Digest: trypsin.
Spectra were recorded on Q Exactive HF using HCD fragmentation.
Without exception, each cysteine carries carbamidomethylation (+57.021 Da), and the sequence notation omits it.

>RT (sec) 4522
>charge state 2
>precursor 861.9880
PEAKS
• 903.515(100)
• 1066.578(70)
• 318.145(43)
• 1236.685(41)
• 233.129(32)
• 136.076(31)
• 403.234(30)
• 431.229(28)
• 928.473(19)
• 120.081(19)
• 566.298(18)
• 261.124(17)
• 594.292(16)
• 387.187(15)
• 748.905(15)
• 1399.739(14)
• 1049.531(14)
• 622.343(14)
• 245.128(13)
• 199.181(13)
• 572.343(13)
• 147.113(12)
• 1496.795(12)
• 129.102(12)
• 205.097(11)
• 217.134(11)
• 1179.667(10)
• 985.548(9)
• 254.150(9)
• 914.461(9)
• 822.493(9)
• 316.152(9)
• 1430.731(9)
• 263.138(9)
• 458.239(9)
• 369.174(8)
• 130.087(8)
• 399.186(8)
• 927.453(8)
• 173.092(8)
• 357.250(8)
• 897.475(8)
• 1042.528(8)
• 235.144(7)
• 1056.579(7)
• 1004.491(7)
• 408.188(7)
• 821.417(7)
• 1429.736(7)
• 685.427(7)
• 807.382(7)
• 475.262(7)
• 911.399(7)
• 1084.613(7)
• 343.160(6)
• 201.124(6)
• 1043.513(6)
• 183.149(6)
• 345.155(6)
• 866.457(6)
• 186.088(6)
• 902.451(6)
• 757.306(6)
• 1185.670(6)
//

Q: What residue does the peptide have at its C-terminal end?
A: K, lysine.

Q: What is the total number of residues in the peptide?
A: A total of 16 residues.

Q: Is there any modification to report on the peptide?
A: None.

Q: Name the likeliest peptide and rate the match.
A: LLPYGIYPAITSSSIK, secure, 99%

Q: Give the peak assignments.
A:
129.102: y1-18
130.087: y1-17
136.076: Y immonium
147.113: y1
199.181: a2
318.145: PYG internal
431.229: LPYG internal
594.292: PYGIY internal
622.343: y6
748.905: y14^2+
903.515: y9
1066.578: y10
1179.667: y11
1236.685: y12
1399.739: y13
1496.795: y14

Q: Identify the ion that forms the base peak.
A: The annotation at m/z 903.515 is y9, which stands for the last 9 residues (PAITSSSIK), charge 1+.